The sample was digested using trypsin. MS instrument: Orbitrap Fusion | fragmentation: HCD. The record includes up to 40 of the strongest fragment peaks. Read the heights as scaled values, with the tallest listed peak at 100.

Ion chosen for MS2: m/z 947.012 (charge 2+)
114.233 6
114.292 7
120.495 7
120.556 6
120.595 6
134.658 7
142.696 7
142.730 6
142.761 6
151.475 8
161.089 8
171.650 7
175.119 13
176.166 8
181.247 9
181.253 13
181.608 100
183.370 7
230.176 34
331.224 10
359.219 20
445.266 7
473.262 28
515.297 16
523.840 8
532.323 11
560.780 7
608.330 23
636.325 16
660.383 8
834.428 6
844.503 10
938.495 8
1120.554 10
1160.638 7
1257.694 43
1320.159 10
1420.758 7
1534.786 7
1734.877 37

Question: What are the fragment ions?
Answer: y1 (175.119); a1 (331.224); b1 (359.219); a2 (445.266); b2 (473.262); y4-NH3 (515.297); y4 (532.323); a3 (608.330); b3 (636.325); y6 (660.383); b5 (834.428); y8 (844.503); p-NH3++ (938.495); b8 (1120.554); y11 (1160.638); y12 (1257.694); y13 (1420.758); y14 (1534.786)

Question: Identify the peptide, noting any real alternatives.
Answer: [+229.1629]-ENYPTSQAIGAPLFR - 0.99

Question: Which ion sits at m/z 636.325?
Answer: The annotation at m/z 636.325 is b3, which stands for the first 3 residues (ENY), charge 1+.